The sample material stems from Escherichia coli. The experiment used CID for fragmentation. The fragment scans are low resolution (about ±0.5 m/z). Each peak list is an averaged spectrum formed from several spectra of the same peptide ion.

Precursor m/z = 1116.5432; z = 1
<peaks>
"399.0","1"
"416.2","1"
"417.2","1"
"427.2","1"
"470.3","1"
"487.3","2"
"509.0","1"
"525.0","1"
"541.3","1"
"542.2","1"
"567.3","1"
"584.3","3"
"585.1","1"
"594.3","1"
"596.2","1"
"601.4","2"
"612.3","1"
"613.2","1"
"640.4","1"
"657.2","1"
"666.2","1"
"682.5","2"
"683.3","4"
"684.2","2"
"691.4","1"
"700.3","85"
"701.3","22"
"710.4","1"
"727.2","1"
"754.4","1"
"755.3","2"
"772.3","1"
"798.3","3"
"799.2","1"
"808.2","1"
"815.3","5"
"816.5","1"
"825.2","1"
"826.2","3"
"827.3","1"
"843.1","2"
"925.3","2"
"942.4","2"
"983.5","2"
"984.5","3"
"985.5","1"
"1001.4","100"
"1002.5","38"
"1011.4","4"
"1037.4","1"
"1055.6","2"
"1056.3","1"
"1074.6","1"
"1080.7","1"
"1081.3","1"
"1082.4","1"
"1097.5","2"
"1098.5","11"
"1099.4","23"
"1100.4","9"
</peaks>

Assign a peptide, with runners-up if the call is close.
  DWDVNAAAVR (confidence 99%)

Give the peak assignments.
487.3: y5; 601.4: y6; 700.3: y7; 1001.4: y9; 1002.5: y9 13C; 1098.5: precursor-H2O; 1099.4: precursor-NH3